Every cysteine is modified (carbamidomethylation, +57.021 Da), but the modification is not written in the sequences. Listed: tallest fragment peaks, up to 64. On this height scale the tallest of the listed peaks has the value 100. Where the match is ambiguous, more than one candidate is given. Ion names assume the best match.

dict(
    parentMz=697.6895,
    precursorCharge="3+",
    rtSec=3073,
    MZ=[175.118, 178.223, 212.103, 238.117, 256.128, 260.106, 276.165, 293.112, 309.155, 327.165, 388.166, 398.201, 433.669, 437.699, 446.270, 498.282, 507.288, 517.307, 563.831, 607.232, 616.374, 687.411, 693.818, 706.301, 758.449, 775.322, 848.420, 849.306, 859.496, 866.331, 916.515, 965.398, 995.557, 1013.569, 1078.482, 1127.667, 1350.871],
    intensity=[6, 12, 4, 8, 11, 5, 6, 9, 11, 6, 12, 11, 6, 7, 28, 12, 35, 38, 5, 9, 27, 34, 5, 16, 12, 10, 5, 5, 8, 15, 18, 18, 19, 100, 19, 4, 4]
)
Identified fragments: 1013.57 is y11; 517.31 is y5; 507.29 is y11(2+); 687.41 is y7; 446.27 is y4; 616.37 is y6; 995.56 is y11-18; 1078.48 is b9; 916.52 is y10; 965.40 is b8; 706.30 is b6; 866.33 is b7; 498.28 is y11-18(2+); 758.45 is y8; 388.17 is int QVC; 398.20 is int PGTAA; 256.13 is int PGT; 607.23 is b5; 293.11 is b2; 859.50 is y9; 238.12 is int PGT-18; 175.12 is y1; 276.17 is y2; 327.17 is int PGTA; 849.31 is b7-17; 563.83 is y12(2+); 260.11 is int VC
Best hit: YEADQVCVIPGTAAVAGITR
ID confidence: firm
Modifications: only the fixed ones; Theoretical neutral mass: 2090.0466 Da; Precursor mass error: +0.0 ppm; Share of listed intensity explained: 88%; Bond coverage: 15 of 19; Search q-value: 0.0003; From protein: Fatty acid synthase (MSMEI_4637, I7GCU8); Protein's organism: Mycolicibacterium smegmatis; Neutral mass: 2090.047 Da

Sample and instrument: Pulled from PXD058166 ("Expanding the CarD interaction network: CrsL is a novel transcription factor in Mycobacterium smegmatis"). organism=Mycolicibacterium smegmatis. Sample details: material: cells; genotype: ApeB-FLAG; treatment: anhydrotetracycline induction; dose: 10 ng/mL anhydrotetracycline; time: exponential phase (6 h); medium: Middlebrook 7H9 with 0.2% glycerol and 0.05% Tween 80; extract: anti-FLAG immunoprecipitation eluate. The digestion used trypsin. Instrument: Orbitrap Fusion Lumos (fragmentation by HCD).